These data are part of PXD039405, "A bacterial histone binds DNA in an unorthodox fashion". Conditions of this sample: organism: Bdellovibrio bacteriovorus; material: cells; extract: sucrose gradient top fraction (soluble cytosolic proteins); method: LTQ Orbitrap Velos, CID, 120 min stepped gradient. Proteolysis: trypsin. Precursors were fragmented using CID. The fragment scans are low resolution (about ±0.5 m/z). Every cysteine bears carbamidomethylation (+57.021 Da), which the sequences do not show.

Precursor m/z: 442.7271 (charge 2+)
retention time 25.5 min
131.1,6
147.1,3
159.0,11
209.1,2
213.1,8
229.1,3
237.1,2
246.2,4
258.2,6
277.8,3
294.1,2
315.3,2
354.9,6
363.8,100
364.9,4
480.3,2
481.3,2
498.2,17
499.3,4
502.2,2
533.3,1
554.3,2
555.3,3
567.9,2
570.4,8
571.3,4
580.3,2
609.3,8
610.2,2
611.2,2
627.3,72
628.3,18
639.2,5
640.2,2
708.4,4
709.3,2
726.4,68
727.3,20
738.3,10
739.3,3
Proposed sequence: SAVEDHVK
Assignment confidence: very strong, 99%
Modifications: none
Calculated monoisotopic mass: 883.4399 Da
Matched intensity: 87%
Backbone bonds with an ion: 6 of 7
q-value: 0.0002
Measured neutral mass: 883.440 Da
What each peak is:
mz,ion
147.1,y1
246.2,y2
498.2,y4
627.3,y5
726.4,y6
363.8,y6^2
159.0,b2
258.2,b3
502.2,b5
639.2,b6
738.3,b7
229.1,y2-NH3
480.3,y4-H2O
481.3,y4-NH3
609.3,y5-H2O
708.4,y6-H2O
131.1,a2
499.3,y4+i
628.3,y5+i
640.2,b6+i
727.3,y6+i
739.3,b7+i